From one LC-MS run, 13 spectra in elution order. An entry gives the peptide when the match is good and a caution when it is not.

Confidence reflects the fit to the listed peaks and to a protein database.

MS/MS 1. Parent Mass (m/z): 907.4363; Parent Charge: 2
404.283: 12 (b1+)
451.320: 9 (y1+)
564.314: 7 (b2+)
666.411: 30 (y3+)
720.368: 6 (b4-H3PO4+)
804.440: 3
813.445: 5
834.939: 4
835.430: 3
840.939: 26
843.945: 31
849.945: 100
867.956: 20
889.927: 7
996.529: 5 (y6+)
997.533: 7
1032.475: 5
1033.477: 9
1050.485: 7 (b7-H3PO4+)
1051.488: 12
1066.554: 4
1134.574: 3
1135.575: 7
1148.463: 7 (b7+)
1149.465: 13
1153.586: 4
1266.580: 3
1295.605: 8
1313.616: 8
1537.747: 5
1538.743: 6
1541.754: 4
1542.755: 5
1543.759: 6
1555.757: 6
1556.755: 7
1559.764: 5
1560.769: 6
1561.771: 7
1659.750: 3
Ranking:
  (+304.21)-VC(+57.02)SS(+79.97)NTDSQK(+304.21) [0.70]
  (+304.21)-VC(+57.02)S(+79.97)SNTDSQK(+304.21) [0.30]
Source protein: Uncharacterized protein (PF3D7_0821400, Q8IB48)

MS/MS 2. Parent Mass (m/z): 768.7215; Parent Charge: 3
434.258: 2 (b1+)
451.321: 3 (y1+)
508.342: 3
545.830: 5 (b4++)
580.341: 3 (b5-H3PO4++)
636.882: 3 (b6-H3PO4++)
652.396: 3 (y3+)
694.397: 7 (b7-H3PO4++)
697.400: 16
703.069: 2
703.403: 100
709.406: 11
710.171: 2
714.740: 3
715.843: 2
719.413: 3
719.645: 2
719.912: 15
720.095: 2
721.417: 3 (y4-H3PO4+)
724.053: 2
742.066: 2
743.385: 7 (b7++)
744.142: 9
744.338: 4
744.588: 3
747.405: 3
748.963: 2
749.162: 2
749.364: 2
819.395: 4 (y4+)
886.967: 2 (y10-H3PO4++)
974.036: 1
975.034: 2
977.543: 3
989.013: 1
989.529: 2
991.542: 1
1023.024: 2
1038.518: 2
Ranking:
  (+304.21)-ESK(+304.21)HS(+79.97)LDS(+79.97)SNK(+304.21) [0.90]
  (+304.21)-ESK(+304.21)HS(+79.97)LDSS(+79.97)NK(+304.21) [0.05]
Monoisotopic mass: 2303.1381 Da
Share of listed intensity explained: 16%
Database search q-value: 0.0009
Source protein: Zinc finger protein, putative (PF3D7_1317400, A0A5K1K928)

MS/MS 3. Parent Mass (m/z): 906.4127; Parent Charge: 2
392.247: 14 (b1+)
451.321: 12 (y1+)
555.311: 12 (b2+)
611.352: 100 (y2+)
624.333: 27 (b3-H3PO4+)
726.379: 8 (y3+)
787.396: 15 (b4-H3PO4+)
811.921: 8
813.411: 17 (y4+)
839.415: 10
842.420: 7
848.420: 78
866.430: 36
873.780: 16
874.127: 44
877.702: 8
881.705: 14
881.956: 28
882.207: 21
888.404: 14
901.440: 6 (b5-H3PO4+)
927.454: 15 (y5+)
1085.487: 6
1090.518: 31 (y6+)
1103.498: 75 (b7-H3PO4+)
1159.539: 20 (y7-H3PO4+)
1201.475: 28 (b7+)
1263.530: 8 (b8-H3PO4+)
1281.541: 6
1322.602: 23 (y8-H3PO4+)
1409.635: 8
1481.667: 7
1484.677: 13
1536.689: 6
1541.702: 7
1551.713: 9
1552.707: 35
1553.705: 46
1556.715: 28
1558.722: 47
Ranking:
  (+304.21)-SYS(+79.97)YNSDC(+57.02)K(+304.21) [0.99]
Monoisotopic mass: 1810.8094 Da
Share of listed intensity explained: 45%
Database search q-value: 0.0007
Source protein: Uncharacterized protein (PF3D7_0930800, C0H577)

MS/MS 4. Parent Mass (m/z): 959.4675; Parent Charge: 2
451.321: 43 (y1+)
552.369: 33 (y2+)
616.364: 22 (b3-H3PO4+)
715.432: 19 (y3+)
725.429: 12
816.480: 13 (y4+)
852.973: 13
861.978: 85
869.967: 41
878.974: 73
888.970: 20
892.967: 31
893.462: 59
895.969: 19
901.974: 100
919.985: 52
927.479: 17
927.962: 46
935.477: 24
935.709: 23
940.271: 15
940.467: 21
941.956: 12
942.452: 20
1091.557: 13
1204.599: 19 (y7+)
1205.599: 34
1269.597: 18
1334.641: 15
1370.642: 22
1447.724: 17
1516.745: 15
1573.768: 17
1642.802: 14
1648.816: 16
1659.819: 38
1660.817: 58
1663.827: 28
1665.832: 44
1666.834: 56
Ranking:
  (+304.21)-S(+79.97)LENC(+57.02)NTYTK(+304.21) [0.90]
Monoisotopic mass: 1916.9200 Da
Share of listed intensity explained: 12%
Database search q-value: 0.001
Source protein: AP2 domain transcription factor, putative (PF3D7_0613800, C6KSY0)

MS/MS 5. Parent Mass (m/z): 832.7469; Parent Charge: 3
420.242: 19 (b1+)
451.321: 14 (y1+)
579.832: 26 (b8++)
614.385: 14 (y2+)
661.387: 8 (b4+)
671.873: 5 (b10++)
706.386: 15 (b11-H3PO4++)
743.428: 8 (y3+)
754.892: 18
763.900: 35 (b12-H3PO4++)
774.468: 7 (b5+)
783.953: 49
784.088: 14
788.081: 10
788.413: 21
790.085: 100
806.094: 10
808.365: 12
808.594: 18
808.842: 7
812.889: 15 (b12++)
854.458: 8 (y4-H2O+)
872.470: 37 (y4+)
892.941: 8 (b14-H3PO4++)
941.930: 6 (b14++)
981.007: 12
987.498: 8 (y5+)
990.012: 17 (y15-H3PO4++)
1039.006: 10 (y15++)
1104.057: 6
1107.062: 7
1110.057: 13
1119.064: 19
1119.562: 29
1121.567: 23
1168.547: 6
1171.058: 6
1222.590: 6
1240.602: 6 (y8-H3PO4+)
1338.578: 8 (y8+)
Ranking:
  (+304.21)-DGAIINNRPSS(+79.97)DEEYK(+304.21) [0.90]
  (+304.21)-DGAIINNRPS(+79.97)SDEEYK(+304.21) [0.05]
Monoisotopic mass: 2495.2190 Da
Share of listed intensity explained: 42%
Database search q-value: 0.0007
Source protein: Niemann-Pick type C1-related protein (NCR1, Q8I266)

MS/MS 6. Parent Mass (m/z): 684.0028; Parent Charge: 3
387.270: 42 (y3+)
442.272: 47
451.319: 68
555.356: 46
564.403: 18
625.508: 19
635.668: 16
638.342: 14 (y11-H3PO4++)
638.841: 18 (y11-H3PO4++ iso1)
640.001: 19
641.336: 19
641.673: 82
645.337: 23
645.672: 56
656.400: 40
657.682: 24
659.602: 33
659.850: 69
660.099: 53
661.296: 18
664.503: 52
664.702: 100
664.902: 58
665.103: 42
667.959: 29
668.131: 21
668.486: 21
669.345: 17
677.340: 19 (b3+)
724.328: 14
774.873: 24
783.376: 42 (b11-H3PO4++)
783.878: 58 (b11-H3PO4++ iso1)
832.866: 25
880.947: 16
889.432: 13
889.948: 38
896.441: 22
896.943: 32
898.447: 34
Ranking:
  (+304.21)-ENEFLRSSS(+79.97)NDLVR [0.30]
  (+304.21)-ENEFLRSS(+79.97)SNDLVR [0.20]
  (+304.21)-ENEFLRS(+79.97)SSNDLVR [0.10]
  none of these [0.40]

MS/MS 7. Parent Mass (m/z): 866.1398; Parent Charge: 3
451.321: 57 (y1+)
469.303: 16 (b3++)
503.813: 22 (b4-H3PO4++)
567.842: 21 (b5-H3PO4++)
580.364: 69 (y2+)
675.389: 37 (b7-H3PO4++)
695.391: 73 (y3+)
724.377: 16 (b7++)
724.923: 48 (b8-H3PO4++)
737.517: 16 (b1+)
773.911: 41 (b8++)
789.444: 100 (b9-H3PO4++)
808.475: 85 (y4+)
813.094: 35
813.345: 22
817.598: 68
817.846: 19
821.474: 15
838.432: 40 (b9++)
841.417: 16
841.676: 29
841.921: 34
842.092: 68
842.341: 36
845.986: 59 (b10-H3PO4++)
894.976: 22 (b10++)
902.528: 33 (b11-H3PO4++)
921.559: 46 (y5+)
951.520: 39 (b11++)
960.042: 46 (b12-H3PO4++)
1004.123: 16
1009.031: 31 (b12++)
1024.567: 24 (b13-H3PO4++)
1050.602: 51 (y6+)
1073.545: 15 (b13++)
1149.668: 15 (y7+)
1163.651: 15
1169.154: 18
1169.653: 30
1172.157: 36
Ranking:
  (+304.21)-K(+304.21)AES(+79.97)QTNVEILDEK(+304.21) [0.99]
Monoisotopic mass: 2595.3978 Da
Share of listed intensity explained: 69%
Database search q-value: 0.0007
Source protein: T-complex protein 1 subunit gamma (PF3D7_1229500, Q8I5C4)

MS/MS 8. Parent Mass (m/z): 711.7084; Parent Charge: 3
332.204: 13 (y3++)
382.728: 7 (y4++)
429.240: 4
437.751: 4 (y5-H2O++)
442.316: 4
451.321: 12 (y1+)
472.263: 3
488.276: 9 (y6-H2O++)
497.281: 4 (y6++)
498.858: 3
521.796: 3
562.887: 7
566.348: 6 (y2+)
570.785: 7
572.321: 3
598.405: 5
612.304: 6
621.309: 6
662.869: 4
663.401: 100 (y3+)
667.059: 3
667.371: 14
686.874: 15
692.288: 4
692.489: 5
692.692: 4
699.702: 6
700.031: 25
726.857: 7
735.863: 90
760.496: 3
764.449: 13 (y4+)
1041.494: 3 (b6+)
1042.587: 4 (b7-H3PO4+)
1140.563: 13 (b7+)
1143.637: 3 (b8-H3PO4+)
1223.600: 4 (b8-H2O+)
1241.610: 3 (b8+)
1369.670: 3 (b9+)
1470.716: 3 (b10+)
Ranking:
  (+304.21)-NILS(+79.97)NDVTQTPDK(+304.21) [0.99]
Monoisotopic mass: 2132.1012 Da
Share of listed intensity explained: 47%
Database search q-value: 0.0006
Source protein: Replication protein A1, small (PF3D7_0904800, Q8I3A1)

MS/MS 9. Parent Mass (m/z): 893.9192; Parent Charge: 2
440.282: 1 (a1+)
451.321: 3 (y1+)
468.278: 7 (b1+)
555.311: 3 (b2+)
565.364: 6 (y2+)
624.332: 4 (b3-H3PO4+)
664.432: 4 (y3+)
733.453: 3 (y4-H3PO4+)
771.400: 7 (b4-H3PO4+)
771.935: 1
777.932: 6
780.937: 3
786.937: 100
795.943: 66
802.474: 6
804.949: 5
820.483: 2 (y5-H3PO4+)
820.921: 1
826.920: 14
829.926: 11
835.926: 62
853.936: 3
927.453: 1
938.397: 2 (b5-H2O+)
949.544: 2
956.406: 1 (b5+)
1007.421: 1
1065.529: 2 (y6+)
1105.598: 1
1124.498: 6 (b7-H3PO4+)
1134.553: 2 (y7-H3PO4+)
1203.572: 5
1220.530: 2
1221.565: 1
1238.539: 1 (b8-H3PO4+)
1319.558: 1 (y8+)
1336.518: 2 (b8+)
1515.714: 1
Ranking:
  (+304.21)-YSS(+79.97)FSS(+79.97)VNK(+304.21) [0.95]
Monoisotopic mass: 1785.8237 Da
Share of listed intensity explained: 16%
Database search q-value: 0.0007

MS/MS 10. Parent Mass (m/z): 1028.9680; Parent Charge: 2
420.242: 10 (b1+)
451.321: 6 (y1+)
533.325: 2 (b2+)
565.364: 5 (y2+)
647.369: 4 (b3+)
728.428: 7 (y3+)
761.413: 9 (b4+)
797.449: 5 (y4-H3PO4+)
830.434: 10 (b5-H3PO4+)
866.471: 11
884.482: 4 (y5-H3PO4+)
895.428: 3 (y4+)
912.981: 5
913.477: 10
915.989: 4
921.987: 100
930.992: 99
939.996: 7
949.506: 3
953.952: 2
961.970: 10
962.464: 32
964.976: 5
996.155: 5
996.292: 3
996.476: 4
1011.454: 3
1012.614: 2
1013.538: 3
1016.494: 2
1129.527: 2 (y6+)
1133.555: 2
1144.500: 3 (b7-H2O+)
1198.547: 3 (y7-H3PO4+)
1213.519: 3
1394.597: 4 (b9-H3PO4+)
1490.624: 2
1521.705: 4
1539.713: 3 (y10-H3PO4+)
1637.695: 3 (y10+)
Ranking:
  (+304.21)-DLNNS(+79.97)FSS(+79.97)YNK(+304.21) [0.95]
Monoisotopic mass: 2055.9201 Da
Share of listed intensity explained: 21%
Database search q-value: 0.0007
Source protein: Uncharacterized protein (PF3D7_1239800, Q8I525)

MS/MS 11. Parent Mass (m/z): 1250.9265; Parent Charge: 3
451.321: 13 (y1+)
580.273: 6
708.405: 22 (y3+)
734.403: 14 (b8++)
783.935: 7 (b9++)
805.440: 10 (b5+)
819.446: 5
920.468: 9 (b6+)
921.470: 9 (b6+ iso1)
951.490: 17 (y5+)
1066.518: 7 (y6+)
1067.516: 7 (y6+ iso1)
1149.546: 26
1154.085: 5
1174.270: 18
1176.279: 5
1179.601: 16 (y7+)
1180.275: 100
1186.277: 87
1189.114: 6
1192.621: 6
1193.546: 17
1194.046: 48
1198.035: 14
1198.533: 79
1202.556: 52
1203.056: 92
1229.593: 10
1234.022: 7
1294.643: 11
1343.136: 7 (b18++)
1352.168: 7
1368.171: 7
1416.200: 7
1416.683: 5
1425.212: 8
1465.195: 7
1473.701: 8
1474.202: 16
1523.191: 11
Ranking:
  (+304.21)-QVSADDK(+304.21)DVSNS(+79.97)S(+79.97)ELLDLDNEPC(+57.02)K(+304.21) [0.35]
  (+304.21)-QVSADDK(+304.21)DVS(+79.97)NS(+79.97)SELLDLDNEPC(+57.02)K(+304.21) [0.25]
  (+304.21)-QVSADDK(+304.21)DVS(+79.97)NSS(+79.97)ELLDLDNEPC(+57.02)K(+304.21) [0.25]
Source protein: Exported lipase 2 (PF3D7_1001600, Q8IK20)

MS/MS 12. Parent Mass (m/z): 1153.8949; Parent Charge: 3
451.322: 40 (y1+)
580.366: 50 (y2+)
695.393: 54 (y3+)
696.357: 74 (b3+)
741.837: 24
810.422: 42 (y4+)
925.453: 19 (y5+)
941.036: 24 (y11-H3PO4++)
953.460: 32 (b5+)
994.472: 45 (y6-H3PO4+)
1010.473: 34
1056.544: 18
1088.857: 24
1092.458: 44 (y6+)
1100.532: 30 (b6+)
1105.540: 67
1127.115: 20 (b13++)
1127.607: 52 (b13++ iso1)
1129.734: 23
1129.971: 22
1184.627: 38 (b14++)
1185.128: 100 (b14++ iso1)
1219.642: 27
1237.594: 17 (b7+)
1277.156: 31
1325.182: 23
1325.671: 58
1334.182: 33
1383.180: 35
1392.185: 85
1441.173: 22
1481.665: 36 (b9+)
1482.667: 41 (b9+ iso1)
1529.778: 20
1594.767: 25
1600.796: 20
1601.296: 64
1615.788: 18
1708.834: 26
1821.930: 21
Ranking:
  (+304.21)-EFDQEFHEDILLK(+304.21)DS(+79.97)DDDEK(+304.21) [0.99]
Monoisotopic mass: 3458.6588 Da
Share of listed intensity explained: 51%
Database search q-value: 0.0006
Source protein: WD repeat-containing protein, putative (PF3D7_1409000, Q8IM06)

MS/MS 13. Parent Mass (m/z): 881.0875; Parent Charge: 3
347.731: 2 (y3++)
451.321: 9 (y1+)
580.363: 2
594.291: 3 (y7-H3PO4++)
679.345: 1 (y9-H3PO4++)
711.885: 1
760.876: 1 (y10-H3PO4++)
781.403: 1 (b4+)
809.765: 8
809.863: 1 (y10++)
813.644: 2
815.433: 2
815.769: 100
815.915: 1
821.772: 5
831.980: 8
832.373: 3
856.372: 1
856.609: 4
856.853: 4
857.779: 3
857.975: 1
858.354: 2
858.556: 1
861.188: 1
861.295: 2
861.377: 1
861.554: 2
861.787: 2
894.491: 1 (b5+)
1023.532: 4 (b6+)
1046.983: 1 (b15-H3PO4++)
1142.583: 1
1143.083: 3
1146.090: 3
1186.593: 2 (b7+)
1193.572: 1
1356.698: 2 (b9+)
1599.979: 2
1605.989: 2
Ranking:
  (+304.21)-FEEALEYGIS(+79.97)QES(+79.97)SRK(+304.21) [0.55]
  (+304.21)-FEEALEYGISQES(+79.97)S(+79.97)RK(+304.21) [0.20]
  (+304.21)-FEEALEYGIS(+79.97)QESS(+79.97)RK(+304.21) [0.10]
Source protein: Kelch domain-containing protein, putative (PF3D7_1468100, Q8IKF6)

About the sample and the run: Biological source: Plasmodium falciparum 3D7. The sample: strain: 3D7; material: schizonts; treatment: compound 2 for 2 h then washout for 15 min; extract: phosphopeptides (SMOAC TiO2 and Fe-NTA), high pH reversed-phase fraction; tmt mix: PKG-GFP control, pkg T695A and pkg T695E lines (rapamycin treated), 3 biological x 2 technical replicates; fraction: 4. Protease: trypsin. Instrument: Orbitrap Eclipse; fragmentation: CID.